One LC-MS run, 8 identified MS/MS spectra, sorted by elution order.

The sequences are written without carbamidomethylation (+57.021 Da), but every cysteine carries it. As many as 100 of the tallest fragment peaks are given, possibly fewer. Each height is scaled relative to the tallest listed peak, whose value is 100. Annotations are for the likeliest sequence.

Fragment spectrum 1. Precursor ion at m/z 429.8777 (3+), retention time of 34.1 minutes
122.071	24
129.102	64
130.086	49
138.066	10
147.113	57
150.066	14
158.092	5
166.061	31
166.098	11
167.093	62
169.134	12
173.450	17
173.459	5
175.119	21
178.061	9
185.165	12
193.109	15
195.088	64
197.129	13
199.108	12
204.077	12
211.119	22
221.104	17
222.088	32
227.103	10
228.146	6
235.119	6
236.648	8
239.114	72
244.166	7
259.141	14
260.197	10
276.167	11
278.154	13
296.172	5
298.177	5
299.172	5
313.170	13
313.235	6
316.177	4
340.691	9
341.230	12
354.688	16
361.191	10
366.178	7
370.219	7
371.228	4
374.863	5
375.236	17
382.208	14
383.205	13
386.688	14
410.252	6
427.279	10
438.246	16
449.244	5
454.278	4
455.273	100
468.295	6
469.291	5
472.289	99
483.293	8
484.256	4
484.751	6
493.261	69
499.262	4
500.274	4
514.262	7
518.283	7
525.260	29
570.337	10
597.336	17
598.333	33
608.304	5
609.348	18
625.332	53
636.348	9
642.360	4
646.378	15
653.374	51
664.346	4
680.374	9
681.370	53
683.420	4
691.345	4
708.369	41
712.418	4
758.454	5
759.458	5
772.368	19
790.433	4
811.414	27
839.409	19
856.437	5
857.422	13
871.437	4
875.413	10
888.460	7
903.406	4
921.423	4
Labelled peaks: 129.102 y1-H2O | 130.086 y1-NH3 | 147.113 y1 | 211.119 a2 | 221.104 b2-H2O | 239.114 b2 | 278.154 y2 | 361.191 y3-CH4SO | 493.261 y8-CH4SO++ | 525.260 y8++ | 888.460 y7-CH4SO
Top candidate: THPERLEM[Oxidation]MK - high, 85%
Modified residues: oxidation on M8
Theoretical neutral mass: 1286.6111 Da
Intensity explained: 23%
Cleavages seen: 3 of 9
Probably mixed in: RALNPEHPVTR/3 at m/z 430.57, with 175.119 y1 | 228.146 b2 | 276.167 y2 | 341.230 b3 | 375.236 y3 | 455.273 b4 | 472.289 y4 | 609.348 y5 | 681.370 b6

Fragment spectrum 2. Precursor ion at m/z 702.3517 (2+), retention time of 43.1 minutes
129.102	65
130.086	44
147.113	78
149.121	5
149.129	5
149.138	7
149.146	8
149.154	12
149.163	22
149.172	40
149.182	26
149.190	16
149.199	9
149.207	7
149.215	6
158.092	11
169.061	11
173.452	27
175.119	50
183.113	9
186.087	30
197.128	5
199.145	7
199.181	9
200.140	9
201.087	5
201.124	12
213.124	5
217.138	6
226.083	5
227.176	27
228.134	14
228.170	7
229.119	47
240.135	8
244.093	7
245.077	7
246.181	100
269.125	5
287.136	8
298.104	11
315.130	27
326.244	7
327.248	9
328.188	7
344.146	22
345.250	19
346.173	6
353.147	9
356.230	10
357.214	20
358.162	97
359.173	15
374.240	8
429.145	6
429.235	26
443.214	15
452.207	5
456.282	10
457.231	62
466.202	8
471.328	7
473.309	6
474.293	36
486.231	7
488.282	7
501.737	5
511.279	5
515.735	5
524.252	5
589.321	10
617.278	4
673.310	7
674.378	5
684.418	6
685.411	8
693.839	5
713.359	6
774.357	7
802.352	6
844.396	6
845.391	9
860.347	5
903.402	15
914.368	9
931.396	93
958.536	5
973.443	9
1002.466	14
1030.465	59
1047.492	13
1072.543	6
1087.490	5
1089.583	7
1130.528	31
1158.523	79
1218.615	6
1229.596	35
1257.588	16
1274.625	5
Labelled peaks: 129.102 y1-H2O | 130.086 y1-NH3 | 147.113 y1 | 158.092 a2 | 169.061 b2-NH3 | 186.087 b2 | 228.170 y2-H2O | 246.181 y2 | 287.136 a3 | 298.104 b3-NH3 | 315.130 b3 | 356.230 y3-H2O | 357.214 y3-NH3 | 358.162 int(EEV) | 374.240 y3 | 429.145 b4-NH3 | 456.282 y4-NH3 | 466.202 b8++ | 473.309 y4 | 486.231 int(AREE) | 515.735 b9++ | 673.310 b6 | 693.839 p-NH3++ | 774.357 a7 | 802.352 b7 | 903.402 a8 | 914.368 b8-NH3 | 931.396 b8 | 958.536 y8 | 1002.466 a9 | 1030.465 b9 | 1072.543 y9-NH3 | 1089.583 y9 | 1130.528 a10 | 1158.523 b10 | 1218.615 y10 | 1229.596 a11 | 1257.588 b11
Top candidate: ANEMAREEVQVK - very high, 99%
Modified residues: none
Theoretical neutral mass: 1402.6875 Da
Intensity explained: 55%
Cleavages seen: 9 of 11

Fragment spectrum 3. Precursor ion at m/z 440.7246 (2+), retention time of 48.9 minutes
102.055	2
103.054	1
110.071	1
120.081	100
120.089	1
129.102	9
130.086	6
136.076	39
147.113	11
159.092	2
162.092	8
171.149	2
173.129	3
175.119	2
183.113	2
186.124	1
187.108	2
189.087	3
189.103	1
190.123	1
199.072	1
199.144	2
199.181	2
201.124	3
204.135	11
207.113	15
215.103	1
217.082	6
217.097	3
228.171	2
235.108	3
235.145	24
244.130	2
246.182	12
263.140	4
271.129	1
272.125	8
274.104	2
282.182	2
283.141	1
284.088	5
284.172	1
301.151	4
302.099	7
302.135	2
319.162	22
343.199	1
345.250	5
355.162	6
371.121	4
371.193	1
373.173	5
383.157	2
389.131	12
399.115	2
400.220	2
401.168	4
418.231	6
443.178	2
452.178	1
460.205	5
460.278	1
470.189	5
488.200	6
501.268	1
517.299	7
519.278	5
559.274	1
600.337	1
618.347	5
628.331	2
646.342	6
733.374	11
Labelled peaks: 102.055 imm E | 120.081 imm F | 129.102 y1-H2O | 130.086 y1-NH3 | 147.113 y1 | 171.149 int(VV-CO) | 187.108 int(DV-CO) | 189.087 int(SE-CO) | 199.072 int(SE-H2O) | 199.144 int(VV) | 207.113 a2 | 215.103 int(DV) | 217.082 int(SE) | 217.097 b2-H2O | 228.171 y2-H2O | 235.108 b2 | 246.182 y2 | 272.125 int(GDV) | 274.104 int(SEG) | 284.088 int(EGD-H2O) | 302.099 int(EGD) | 345.250 y3 | 371.193 int(GDVV) | 389.131 int(SEGD) | 401.168 int(EGDV) | 460.278 y4 | 517.299 y5 | 628.331 y6-H2O | 646.342 y6 | 733.374 y7
Top candidate: FSEGDVVK - very high, 99%
Modified residues: none
Theoretical neutral mass: 879.4338 Da
Intensity explained: 56%
Cleavages seen: 7 of 7

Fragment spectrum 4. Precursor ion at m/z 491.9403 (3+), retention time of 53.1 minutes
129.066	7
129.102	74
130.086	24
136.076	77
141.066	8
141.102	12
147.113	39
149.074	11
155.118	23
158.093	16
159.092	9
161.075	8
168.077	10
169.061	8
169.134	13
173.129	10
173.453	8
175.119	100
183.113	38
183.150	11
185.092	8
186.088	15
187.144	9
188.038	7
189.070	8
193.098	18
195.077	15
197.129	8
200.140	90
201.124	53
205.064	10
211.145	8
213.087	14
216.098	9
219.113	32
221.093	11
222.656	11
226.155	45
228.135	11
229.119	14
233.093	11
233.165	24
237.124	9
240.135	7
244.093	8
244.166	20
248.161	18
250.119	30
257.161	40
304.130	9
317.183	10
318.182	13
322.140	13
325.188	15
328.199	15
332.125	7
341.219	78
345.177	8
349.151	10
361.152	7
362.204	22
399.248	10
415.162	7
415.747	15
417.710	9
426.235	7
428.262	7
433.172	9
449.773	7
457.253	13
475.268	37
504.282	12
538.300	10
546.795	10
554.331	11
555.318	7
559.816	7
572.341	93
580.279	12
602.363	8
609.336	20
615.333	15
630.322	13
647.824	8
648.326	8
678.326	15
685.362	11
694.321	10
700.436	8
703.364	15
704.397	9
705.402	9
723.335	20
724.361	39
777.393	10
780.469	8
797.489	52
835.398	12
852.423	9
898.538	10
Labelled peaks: 129.102 y1-H2O | 130.086 y1-NH3 | 136.076 imm Y | 147.113 y1 | 200.140 a2 | 228.135 b2 | 248.161 y2 | 304.130 int(GYT-H2O) | 322.140 int(GYT) | 325.188 int(PIN) | 328.199 a3 | 345.177 y3-NH3 | 349.151 int(QGY) | 362.204 y3 | 399.248 y7++ | 426.235 int(PINT) | 449.773 y8++ | 554.331 y5-H2O | 555.318 y5-NH3 | 559.816 y10++ | 572.341 y5 | 615.333 y11-NH3++ | 700.436 y6 | 780.469 y7-NH3 | 797.489 y7 | 898.538 y8
Top candidate: NLQGYTPKPINTK - very high, 99%
Modified residues: none
Theoretical neutral mass: 1472.7987 Da
Intensity explained: 35%
Cleavages seen: 9 of 12

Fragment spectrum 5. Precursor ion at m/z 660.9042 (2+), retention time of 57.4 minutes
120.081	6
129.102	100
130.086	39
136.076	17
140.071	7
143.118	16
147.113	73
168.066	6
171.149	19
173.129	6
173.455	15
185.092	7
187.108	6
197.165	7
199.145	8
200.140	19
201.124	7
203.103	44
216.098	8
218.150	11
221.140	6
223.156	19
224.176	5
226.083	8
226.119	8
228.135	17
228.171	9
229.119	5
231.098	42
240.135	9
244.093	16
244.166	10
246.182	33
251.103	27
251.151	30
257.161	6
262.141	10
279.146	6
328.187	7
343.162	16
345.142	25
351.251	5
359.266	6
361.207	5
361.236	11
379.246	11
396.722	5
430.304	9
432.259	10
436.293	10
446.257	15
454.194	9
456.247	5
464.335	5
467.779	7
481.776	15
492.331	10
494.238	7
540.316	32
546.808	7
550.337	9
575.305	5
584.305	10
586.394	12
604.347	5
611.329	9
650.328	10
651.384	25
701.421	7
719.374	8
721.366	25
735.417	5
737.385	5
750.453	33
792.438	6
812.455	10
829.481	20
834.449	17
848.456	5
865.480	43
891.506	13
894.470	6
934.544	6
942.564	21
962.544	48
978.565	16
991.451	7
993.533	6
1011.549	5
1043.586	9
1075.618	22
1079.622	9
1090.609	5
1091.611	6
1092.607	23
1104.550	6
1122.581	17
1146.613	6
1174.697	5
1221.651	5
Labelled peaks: 129.102 y1-H2O | 130.086 y1-NH3 | 147.113 y1 | 224.176 b2-H2O | 228.135 int(GVA) | 228.171 y2-H2O | 246.182 y2 | 343.162 int(DGVA) | 351.251 a3 | 359.266 y3 | 361.236 b3-H2O | 379.246 b3 | 396.722 b7++ | 430.304 y4 | 446.257 b8++ | 464.335 a4 | 481.776 b9++ | 492.331 b4 | 494.238 int(HIQD) | 540.316 y10++ | 586.394 y6 | 701.421 y7 | 735.417 b6 | 792.438 b7 | 812.455 y8-NH3 | 829.481 y8 | 891.506 b8 | 934.544 a9 | 942.564 y9 | 962.544 b9 | 1079.622 y10 | 1174.697 b11
Top candidate: KIHIQDGVAIVK - very high, 99%
Modified residues: none
Theoretical neutral mass: 1319.7925 Da
Intensity explained: 41%
Cleavages seen: 10 of 11
Probably mixed in: VVEVLREEGYK/2 at m/z 660.86, with 199.145 b2 | 328.187 b3 | 894.470 y7 | 993.533 y8 | 1011.549 b9 | 1122.581 y9 | 1221.651 y10

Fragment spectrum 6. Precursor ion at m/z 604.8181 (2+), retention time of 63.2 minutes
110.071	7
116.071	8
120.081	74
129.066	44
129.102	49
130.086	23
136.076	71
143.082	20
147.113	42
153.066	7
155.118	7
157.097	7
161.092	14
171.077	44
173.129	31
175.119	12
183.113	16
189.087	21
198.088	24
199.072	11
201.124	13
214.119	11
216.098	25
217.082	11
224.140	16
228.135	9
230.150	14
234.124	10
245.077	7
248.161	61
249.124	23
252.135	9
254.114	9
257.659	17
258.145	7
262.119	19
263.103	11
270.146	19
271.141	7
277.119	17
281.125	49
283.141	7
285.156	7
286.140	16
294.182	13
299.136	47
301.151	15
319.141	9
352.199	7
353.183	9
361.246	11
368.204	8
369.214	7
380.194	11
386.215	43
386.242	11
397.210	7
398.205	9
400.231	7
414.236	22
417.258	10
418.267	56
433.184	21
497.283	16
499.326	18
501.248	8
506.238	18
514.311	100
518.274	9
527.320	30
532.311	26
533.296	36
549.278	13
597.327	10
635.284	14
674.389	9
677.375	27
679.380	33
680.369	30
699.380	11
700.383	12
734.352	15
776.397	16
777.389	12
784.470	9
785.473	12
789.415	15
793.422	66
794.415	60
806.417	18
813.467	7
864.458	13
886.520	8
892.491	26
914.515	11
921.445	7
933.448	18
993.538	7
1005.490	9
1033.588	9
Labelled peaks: 120.081 imm F | 129.066 b2 | 129.102 y1-H2O | 130.086 y1-NH3 | 147.113 y1 | 198.088 b3-H2O | 216.098 b3 | 230.150 y2-H2O | 248.161 y2 | 285.156 int(NGI) | 299.136 b4-H2O | 319.141 int(FNG) | 361.246 y3 | 398.205 b5-H2O | 418.267 y4 | 433.184 int(NFNG) | 532.311 y5 | 679.380 y6 | 776.397 y7-NH3 | 793.422 y7 | 892.491 y8 | 993.538 y9
Top candidate: GASTVNFNGITK - very high, 99%
Modified residues: none
Theoretical neutral mass: 1207.6197 Da
Intensity explained: 34%
Cleavages seen: 10 of 11
Probably mixed in: KGDIIFDTDEYPNRK/3 at m/z 604.30, with 301.151 b3 | 414.236 b4 | 417.258 y3 | 514.311 y4 | 527.320 b5 | 674.389 b6 | 677.375 y5 | 789.415 b7 | 806.417 y6 | 921.445 y7 | 1005.490 b9

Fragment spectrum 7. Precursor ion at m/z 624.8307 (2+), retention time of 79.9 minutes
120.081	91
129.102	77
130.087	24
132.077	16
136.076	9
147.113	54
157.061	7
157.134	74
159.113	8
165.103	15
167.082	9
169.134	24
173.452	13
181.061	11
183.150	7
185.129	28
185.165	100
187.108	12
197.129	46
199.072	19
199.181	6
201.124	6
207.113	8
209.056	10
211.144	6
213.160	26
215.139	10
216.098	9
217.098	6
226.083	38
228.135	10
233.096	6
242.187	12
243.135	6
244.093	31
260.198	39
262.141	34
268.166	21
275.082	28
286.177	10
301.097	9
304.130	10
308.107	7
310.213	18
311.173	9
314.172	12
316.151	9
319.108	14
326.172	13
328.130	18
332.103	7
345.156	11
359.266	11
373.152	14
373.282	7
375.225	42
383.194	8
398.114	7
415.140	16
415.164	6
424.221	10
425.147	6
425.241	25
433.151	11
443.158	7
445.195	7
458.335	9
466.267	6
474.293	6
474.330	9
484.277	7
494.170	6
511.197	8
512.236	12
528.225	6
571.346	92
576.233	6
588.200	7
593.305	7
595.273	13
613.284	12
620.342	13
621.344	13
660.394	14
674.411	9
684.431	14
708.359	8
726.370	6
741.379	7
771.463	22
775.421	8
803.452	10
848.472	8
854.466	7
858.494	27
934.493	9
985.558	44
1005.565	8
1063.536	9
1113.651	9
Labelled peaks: 120.081 imm F | 129.102 y1-H2O | 130.087 y1-NH3 | 147.113 y1 | 216.098 a2 | 226.083 b2-H2O | 244.093 b2 | 262.141 y2 | 286.177 y5++ | 310.213 int(LPV) | 373.152 b3-H2O | 375.225 y3 | 425.241 int(PVID) | 474.293 y4 | 571.346 y5 | 684.431 y6 | 771.463 y7 | 858.494 y8 | 1005.565 y9
Top candidate: ENFSSLPVIDK - very high, 99%
Modified residues: none
Theoretical neutral mass: 1247.6398 Da
Intensity explained: 37%
Cleavages seen: 9 of 10
Probably mixed in: VINCGTIKPLDGETILK/3 at m/z 624.35, with 213.160 b2 | 260.198 y2 | 373.282 y3 | 474.330 y4 | 660.394 y6 | 775.421 y7 | 985.558 y9 | 1113.651 y10

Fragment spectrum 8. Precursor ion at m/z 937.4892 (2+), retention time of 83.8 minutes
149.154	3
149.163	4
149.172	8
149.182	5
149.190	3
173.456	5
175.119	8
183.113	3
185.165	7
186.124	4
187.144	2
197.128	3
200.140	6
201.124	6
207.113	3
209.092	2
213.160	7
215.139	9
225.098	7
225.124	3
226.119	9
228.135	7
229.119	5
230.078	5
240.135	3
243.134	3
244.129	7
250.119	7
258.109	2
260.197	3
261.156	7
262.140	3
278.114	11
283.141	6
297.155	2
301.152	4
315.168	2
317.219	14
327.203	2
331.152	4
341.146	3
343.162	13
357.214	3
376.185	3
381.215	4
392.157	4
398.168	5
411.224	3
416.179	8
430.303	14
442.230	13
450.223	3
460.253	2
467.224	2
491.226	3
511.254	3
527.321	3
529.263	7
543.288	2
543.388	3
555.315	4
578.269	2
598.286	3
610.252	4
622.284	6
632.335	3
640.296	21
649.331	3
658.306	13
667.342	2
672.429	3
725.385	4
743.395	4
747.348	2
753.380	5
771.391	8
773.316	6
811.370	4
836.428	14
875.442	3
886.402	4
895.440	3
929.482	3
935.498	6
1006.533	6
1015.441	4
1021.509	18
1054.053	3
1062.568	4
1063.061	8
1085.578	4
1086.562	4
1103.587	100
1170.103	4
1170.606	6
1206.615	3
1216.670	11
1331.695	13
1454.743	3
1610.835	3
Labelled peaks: 175.119 y1 | 201.124 int(DI-CO) | 215.139 a2 | 225.124 b2-H2O | 228.135 int(AVG) | 229.119 int(DI) | 243.134 b2 | 244.129 int(DK) | 301.152 int(GDK) | 357.214 int(KDI) | 416.179 int(GDKD) | 460.253 y4 | 632.335 y6 | 640.296 b6-H2O | 658.306 b6 | 743.395 a7 | 753.380 b7-H2O | 771.391 b7 | 836.428 y8 | 935.498 y9 | 1006.533 y10 | 1085.578 y11-H2O | 1086.562 y11-NH3 | 1103.587 y11 | 1216.670 y12 | 1331.695 y13
Top candidate: ELGDKDIPAVGFATGVER - very high, 99%
Modified residues: none
Theoretical neutral mass: 1872.9581 Da
Intensity explained: 44%
Cleavages seen: 10 of 17

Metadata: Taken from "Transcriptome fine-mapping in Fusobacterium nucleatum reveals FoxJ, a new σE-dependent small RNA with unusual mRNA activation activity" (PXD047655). organism=Fusobacterium nucleatum subsp. nucleatum ATCC 23726. The sample: strain: ATCC 23726; material: cells; genome: NZ_CP028109.1. Proteins were cut into peptides with trypsin. MS instrument: Orbitrap Fusion | fragmentation: HCD.